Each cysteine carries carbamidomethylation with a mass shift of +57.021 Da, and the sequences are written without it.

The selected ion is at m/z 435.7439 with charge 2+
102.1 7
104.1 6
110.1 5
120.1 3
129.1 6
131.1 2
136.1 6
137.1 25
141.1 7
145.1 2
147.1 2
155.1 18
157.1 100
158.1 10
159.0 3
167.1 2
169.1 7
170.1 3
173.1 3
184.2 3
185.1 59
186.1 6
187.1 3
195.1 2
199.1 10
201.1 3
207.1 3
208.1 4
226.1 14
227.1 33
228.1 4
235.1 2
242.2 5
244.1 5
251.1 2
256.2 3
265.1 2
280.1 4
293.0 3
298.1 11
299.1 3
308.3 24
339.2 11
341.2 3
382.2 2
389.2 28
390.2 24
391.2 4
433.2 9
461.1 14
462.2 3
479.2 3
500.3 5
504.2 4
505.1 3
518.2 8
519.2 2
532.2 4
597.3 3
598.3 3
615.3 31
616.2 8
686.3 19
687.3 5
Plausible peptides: {"ALAPEYAK[Label:13C(6)15N(2)]": "99%"}
Calculated monoisotopic mass: 869.4738 Da
Precursor error: -0.7 ppm
Share of listed intensity explained: 59%
Bonds covered: 6 of 7
Protein: Protein disulfide-isomerase (P4HB, P07237)
Measured neutral mass: 869.473 Da
Order not fixed by the main ion series: A1-L2
Identified fragments:
136.1 → immonium Y
137.1 → y1-18
155.1 → y1
157.1 → a2
167.1 → b2-18
185.1 → b2
208.1 → y2-18
226.1 → y2
256.2 → b3
308.3 → y5^2
389.2 → y3
500.3 → y4-18
518.2 → y4
519.2 → y4 isotope
597.3 → y5-18
598.3 → y5-17
615.3 → y5
616.2 → y5 isotope
686.3 → y6
687.3 → y6 isotope

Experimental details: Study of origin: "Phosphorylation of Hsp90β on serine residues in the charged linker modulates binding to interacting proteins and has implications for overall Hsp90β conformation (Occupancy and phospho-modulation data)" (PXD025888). The sample originates from Homo sapiens. Measured on Orbitrap Fusion. Low-resolution MS/MS; allow 0.5 m/z on fragment masses.